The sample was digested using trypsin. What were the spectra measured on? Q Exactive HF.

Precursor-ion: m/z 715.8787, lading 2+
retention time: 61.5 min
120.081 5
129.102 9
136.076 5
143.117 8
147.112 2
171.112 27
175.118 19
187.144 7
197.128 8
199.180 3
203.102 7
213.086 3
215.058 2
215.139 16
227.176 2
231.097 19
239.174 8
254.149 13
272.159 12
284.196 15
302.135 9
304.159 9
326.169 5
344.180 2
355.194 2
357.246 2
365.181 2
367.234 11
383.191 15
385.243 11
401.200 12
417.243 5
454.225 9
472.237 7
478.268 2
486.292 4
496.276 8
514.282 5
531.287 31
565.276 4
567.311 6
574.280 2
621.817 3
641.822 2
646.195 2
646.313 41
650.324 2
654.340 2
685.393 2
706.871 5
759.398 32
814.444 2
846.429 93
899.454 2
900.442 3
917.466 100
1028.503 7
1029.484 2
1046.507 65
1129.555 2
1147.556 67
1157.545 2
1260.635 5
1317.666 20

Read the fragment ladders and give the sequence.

The precursor at m/z 715.8787, charge 2+, has a neutral mass of 1429.743 Da.

y series (read from the C-terminus; start 19.018, water plus a proton):
y1 175.118: +156.100 = R
y2 304.159: +129.041 = E
y3 417.243: +113.084 = L/I
y4 531.287: +114.044 = N
y5 646.313: +115.026 = D
y6 759.398: +113.085 = L/I
y7 846.429: +87.031 = S
y8 917.466: +71.037 = A
y9 1046.507: +129.041 = E
y10 1147.556: +101.049 = T
y11 1260.635: +113.079 = L/I
y12 1317.666: +57.031 = G
Between the last y ion and the whole peptide (MH+): 113.08 = L/I

b series, N-terminal end first, starting from the mass of a proton (1.007):
b2 171.112: +170.105 = a gap that may be A + V, or G + L/I (this step gives no order)
b3 284.196: +113.084 = L/I
b4 385.243: +101.047 = T
b5 514.282: +129.039 = E

Peptide match IGLTEASIDNIER; calc. mass 1429.741 Da. These steps cannot tell L from I.

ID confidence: 99%
Identified fragments: 143.117 (a2), 171.112 (b2), 175.118 (y1), 187.144 (internal-LT-CO), 197.128 (internal-LT-H2O), 203.102 (internal-TE-CO), 213.086 (internal-TE-H2O), 215.139 (internal-LT), 231.097 (internal-TE), 254.149 (internal-GLT-H2O), 272.159 (internal-GLT), 284.196 (b3), 302.135 (internal-TEA), 304.159 (y2), 326.169 (internal-LTE-H2O), 344.180 (internal-LTE), 357.246 (a4), 367.234 (b4-H2O), 385.243 (b4), 401.200 (internal-GLTE), 417.243 (y3), 486.292 (a5), 496.276 (b5-H2O), 514.282 (b5), 531.287 (y4), 565.276 (y10-H2O++), 567.311 (b6-H2O), 574.280 (y10++), 621.817 (y11-H2O++), 646.313 (y5), 650.324 (y12-H2O++), 654.340 (b7-H2O), 706.871 (prec-H2O++), 759.398 (y6), 846.429 (y7), 899.454 (y8-H2O), 900.442 (y8-NH3), 917.466 (y8), 1028.503 (y9-H2O), 1029.484 (y9-NH3), 1046.507 (y9), 1129.555 (y10-H2O), 1147.556 (y10), 1260.635 (y11), 1317.666 (y12)